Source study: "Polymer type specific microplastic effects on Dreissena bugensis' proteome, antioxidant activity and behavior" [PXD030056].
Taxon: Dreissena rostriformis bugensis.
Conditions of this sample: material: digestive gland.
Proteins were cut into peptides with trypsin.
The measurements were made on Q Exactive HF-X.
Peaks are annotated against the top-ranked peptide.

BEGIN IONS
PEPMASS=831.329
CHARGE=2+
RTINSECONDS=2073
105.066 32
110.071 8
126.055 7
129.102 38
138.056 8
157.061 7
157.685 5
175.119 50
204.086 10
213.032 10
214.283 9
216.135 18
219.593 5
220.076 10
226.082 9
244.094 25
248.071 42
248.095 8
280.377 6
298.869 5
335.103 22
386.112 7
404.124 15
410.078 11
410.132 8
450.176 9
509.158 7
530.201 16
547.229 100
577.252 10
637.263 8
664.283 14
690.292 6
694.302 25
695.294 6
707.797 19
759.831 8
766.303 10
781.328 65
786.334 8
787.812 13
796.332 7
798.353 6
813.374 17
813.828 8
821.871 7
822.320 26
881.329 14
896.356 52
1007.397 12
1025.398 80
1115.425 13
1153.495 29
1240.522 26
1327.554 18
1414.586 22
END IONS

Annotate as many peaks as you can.
175.119 y1
450.176 y3
547.229 y4
694.302 y5
781.328 y6
896.356 y7
1025.398 y8
1153.495 y9
577.252 y9(2+)
1240.522 y10
1327.554 y11
664.283 y11(2+)
1414.586 y12
707.797 y12(2+)
787.812 y13(2+)
248.071 b2
335.103 b3
637.263 b6
766.303 b7
881.329 b8
1115.425 b10
530.201 y4-NH3
1007.397 y8-H2O
404.124 b4-H2O
220.076 a2
822.320 parent-H2O(2+)
216.135 int. SK

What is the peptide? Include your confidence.
SC(cam)SSSKEDSFPC(cam)DR
Chance of being right: 99%

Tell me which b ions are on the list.
b2, b3, b6, b7, b8 and b10.

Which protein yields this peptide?
Tr-type G domain-containing protein (DPMN_042200, A0A9D4D0E9, Dreissena polymorpha), residues 105 to 118.